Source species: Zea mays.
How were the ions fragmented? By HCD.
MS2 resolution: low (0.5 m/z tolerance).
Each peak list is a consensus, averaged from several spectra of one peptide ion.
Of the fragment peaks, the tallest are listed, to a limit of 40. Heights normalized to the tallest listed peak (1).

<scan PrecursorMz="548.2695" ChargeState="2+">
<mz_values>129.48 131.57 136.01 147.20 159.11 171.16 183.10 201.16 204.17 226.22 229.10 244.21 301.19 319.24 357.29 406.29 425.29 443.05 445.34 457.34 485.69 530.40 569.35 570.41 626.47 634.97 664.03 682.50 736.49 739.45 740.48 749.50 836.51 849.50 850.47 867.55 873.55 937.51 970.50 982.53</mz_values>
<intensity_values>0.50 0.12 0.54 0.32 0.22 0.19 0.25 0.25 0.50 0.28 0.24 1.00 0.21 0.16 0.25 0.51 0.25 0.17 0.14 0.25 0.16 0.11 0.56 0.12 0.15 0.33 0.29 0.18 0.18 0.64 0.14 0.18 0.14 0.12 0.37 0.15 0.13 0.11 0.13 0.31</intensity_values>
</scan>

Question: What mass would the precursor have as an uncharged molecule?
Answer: By the relation M = (m/z − 1.00728) × 2, M is 1094.524 Da.

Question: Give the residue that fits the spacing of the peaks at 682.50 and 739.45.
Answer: Taking the difference yields 56.95, in agreement with glycine (G), residue mass 57.02.

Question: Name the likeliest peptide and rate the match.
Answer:
  LDQGLYSDGK [near certain, 99%]

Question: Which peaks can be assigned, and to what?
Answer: 739.45 (y7), 569.35 (y5), 136.01 (immonium Y), 406.29 (y4), 204.17 (y2), 850.47 (y8-NH3), 147.20 (y1), 982.53 (y9), 201.16 (a2), 357.29 (b3), 425.29 (y8-H2O^2), 229.10 (b2), 301.19 (y3-H2O), 682.50 (y6), 749.50 (a7), 319.24 (y3), 867.55 (y8), 740.48 (y7+i), 570.41 (y5+i), 849.50 (y8-H2O)

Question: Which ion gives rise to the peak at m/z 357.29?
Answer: At m/z 357.29: b3, corresponding to the first 3 residues (LDQ), charge 1+.